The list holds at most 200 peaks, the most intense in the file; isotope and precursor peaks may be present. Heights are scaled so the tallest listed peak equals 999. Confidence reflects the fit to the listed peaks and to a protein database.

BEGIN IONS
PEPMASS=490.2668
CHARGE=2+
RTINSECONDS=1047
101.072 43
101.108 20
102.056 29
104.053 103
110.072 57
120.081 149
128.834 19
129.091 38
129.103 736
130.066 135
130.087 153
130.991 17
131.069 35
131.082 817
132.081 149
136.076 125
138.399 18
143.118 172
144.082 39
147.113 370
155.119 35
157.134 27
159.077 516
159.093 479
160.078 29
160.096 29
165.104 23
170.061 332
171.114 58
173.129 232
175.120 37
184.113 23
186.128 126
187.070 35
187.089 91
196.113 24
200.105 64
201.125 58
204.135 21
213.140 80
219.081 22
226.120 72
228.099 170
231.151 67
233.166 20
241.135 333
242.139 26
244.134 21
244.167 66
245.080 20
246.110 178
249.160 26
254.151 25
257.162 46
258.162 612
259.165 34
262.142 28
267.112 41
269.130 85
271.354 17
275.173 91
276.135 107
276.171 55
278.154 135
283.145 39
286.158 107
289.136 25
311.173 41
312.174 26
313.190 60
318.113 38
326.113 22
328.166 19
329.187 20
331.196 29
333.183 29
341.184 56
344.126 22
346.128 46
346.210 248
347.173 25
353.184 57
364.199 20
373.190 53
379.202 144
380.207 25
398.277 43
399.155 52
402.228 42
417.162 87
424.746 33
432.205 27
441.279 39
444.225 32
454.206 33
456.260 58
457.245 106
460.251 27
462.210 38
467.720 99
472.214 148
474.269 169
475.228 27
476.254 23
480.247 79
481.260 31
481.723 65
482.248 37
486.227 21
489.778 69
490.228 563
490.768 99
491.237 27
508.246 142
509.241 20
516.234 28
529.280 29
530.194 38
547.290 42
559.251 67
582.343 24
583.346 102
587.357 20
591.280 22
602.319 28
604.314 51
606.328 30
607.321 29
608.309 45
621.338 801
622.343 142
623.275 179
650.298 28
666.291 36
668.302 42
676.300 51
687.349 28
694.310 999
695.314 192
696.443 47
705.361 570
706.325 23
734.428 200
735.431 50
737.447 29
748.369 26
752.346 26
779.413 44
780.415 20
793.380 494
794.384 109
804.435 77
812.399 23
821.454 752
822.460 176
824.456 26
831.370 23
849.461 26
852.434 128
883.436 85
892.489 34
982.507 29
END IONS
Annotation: 147.113 y1 | 275.173 y2 | 346.210 y3 | 474.269 y4 | 621.338 y5 | 311.173 y5^2 | 734.428 y6 | 821.454 y7 | 892.489 y8 | 159.077 b2 | 246.110 b3 | 705.361 b7 | 129.103 y1-H2O | 130.087 y1-NH3 | 257.162 y2-H2O | 329.187 y3-NH3 | 456.260 y4-H2O | 457.245 y4-NH3 | 604.314 y5-NH3 | 804.435 y7-NH3 | 402.228 y7-H2O^2 | 228.099 b3-H2O | 341.184 b4-H2O | 687.349 b7-H2O | 131.082 a2 | 481.260 precursor-H2O^2 | 328.166 internal QAQ | 347.173 internal FQA | 476.254 internal SLFQ | 101.072 imm. Q | 101.108 imm. K | 120.081 imm. F | 622.343 y5 isotope | 735.431 y6 isotope | 822.460 y7 isotope
Best match: SASLFQAQK [almost certain, 99%]
Formula: C43H70N12O14
Bonds covered: 8 of 8
Observed mass: 978.519 Da
Stretches of unproven order: none
Further peaks fit a co-eluting peptide: WVADETMK, 2+, precursor 490.24. Ions: 278.154 y2 | 286.158 b2 | 379.202 y3 | 508.246 y4 | 623.275 y5 | 694.310 y6 | 793.380 y7

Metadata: The study covers Nitratidesulfovibrio vulgaris str. Hildenborough and Methanococcus maripaludis S2. The digesting enzyme was trypsin. Fragmentation: HCD; instrument: Orbitrap Exploris 480.